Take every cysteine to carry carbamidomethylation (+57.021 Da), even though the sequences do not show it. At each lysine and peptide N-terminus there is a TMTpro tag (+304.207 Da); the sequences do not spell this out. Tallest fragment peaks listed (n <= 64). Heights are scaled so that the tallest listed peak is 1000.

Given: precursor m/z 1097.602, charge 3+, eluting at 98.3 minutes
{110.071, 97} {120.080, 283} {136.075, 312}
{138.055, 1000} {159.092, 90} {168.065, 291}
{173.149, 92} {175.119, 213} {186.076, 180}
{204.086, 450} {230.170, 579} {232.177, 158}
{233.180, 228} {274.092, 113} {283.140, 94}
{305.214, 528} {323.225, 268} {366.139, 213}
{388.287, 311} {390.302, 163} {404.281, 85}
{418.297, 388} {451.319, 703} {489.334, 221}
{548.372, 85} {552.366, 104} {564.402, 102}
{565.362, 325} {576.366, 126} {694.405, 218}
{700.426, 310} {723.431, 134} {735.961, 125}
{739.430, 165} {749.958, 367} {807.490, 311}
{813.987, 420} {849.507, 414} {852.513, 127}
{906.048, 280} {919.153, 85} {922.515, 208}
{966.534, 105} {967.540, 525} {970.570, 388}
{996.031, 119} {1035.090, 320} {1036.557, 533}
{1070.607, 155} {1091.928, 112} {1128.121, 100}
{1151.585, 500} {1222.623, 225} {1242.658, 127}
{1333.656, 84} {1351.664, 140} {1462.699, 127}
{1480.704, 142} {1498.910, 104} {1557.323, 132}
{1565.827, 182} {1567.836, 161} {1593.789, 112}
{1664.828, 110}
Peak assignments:
451.32: y(1) +K
565.36: y(2) +N
694.41: y(3) +E
807.49: y(4) +L
922.52: y(5) +D
1036.56: y(6) +N
1151.59: y(7) +N[Deamidated]
1222.62: y(8) +A
1351.66: y(9) +E
1480.70: y(10) +E
1593.79: y(11) +L
1664.83: y(12) +A
418.30: b(1) +L
489.33: b(2) +A
576.37: b(3) +S
739.43: b(4) +Y
852.51: b(5) +L
967.54: b(6) +D
700.43: b(7)++ +K
1498.91: b(8) +V
749.96: b(8)++
813.99: b(9)++ +Q
849.51: b(10)++ +A
906.05: b(11)++ +L
970.57: b(12)++ +E
1035.09: b(13)++ +E
1070.61: b(14)++ +A
1128.12: b(15)++ +N[Deamidated]
1242.66: b(17)++ +ND
1333.66: y(9)-H2O
1462.70: y(10)-H2O
390.30: a(1)
548.37: a(3)
1091.93: parent-NH3+++
136.08: imm(Y)
305.21: tag ion
Peptide: LASYLDKVQALEEAN[Deamidated]NDLENK (0.98)
Modified residues: deamidation on N15
Calculated mass: 3289.7863 Da
Explained intensity: 61%
Bonds covered: 20 of 20
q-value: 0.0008
Protein match: Keratin, type I cytoskeletal 9 (KRT9, P35527)
Residues: 164-184
Precursor neutral mass: 3289.784 Da
Order taken from the database: none

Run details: Sample organism: Homo sapiens. Digestion was done with trypsin. Which instrument and fragmentation? Orbitrap Exploris 480 and HCD.